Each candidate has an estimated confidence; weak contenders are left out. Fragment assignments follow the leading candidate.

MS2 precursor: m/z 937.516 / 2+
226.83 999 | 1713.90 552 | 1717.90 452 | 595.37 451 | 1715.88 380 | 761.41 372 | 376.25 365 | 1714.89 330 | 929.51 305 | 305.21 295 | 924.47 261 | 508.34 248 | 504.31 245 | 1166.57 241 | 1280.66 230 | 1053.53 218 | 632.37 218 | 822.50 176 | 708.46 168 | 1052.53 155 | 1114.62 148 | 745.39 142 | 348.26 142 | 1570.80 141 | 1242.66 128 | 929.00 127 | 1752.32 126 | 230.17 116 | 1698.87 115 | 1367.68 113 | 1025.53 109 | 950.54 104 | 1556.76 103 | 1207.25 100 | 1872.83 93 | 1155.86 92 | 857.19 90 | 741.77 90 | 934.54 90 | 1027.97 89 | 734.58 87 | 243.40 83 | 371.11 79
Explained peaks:
| m/z | ion |
|---|---|
| 595.37 | y3+ |
| 761.41 | b4+ |
| 376.25 | b1+ |
| 305.21 | intact tag |
| 924.47 | b5+ |
| 508.34 | y2+ |
| 504.31 | b2+ |
| 1166.57 | b7+ |
| 632.37 | b3+ |
| 822.50 | y5+ |
| 708.46 | y4+ |
| 1052.53 | b6+ |
| 348.26 | a1+ |
| 1242.66 | y8+ |
| 929.00 | precursor-NH3++ |
Sequence: (tmtpro)-AQQEYQNLSGK(tmtpro) [0.99]
Elemental formula: C69[13C]14H134N18[15N]4O26 | Intensity explained: 39% | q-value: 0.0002 | Organism: Bdellovibrio bacteriovorus | Neutral mass: 1873.017 Da | Residues the ladder does not order: G10-K11

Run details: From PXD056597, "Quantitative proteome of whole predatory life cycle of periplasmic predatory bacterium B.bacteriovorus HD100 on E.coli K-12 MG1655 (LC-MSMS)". The sample is from Bdellovibrio bacteriovorus HD100. Recorded for this sample: strain: HD100 and K-12 MG1655; material: cell pellet; genotype: wild type; medium: Ca/HEPES buffer. Protein digestion was performed with trypsin. The spectra were recorded on Orbitrap Fusion Lumos.